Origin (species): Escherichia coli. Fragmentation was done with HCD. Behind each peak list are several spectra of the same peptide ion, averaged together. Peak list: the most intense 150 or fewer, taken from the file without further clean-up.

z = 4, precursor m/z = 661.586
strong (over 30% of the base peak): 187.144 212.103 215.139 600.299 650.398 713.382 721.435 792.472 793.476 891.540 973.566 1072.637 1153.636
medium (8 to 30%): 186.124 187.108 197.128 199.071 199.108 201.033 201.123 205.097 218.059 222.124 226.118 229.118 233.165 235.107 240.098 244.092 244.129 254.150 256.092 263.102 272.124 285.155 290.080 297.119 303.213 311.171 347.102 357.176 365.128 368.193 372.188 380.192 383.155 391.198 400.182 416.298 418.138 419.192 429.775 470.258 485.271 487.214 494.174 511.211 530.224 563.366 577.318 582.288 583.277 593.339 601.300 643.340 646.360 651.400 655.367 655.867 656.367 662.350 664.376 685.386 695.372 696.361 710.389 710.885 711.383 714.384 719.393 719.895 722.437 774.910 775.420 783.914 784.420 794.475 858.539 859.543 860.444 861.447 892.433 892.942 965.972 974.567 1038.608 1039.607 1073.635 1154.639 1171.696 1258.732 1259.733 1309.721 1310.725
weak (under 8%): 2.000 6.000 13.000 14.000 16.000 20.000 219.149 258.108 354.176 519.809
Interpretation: DKQDLIFGC[Carbamidomethyl]EQGVDFVAASFIRK (confidence 99%)
Modified residues: carbamidomethylation on C9
Calculated monoisotopic mass: 2642.3163 Da
Backbone bonds with an ion: 18 of 22
From protein: Pyruvate kinase I (pykF, P0AD61)
Location: 174-196
Residues the ladder does not order: D1-K2, G8-C9, G12-V13, R22-K23
Annotation:
internal DL-CO 201.123
internal FG 205.097
internal GC[Carbamidomethyl] 218.059
b(2)-H2O 226.118
internal DL 229.118
b(4)-H2O++ 235.107
internal EQ-H2O 240.098
internal QD 244.092
b(2) 244.129
internal EQ 258.108
internal DF 263.102
internal GVD 272.124
internal QGV 285.155
internal C[Carbamidomethyl]E 290.080
y(2) 303.213
internal GC[Carbamidomethyl]E 347.102
b(3)-H2O 354.176
internal QDL 357.176
internal FGC[Carbamidomethyl] 365.128
b(3) 372.188
internal QGVD 400.182
y(3) 416.298
internal C[Carbamidomethyl]EQ 418.138
internal GVDF 419.192
internal QDLI 470.258
internal KQDL 485.271
b(4) 487.214
internal FGC[Carbamidomethyl]E 494.174
y(9)++ 519.809
y(4) 563.366
y(10)++ 577.318
b(5)-H2O 582.288
b(5)-NH3 583.277
b(5) 600.299
b(5) M+1 601.300
y(12)-H2O++ 646.360
y(5) 650.398
y(5) M+1 651.400
y(12)++ 655.367
y(12)++ M+1 655.867
y(12)++ M+2 656.367
a(6) 685.386
b(6)-H2O 695.372
b(6)-NH3 696.361
y(13)-H2O++ 710.389
y(13)-NH3++ 710.885
y(13)-NH3++ M+1 711.383
b(6) 713.382
b(6) M+1 714.384
y(13)++ 719.393
y(13)++ M+1 719.895
y(6) 721.435
y(6) M+1 722.437
y(14)-H2O++ 774.910
y(14)-H2O++ M+1 775.420
y(14)++ 783.914
y(14)++ M+1 784.420
y(7) 792.472
y(7) M+1 793.476
y(7) M+2 794.475
b(7) 860.444
b(7) M+1 861.447
y(8) 891.540
y(17)++ 965.972
y(9) 1038.608
y(9) M+1 1039.607
y(10) 1153.636
y(10) M+1 1154.639
y(12) 1309.721
y(12) M+1 1310.725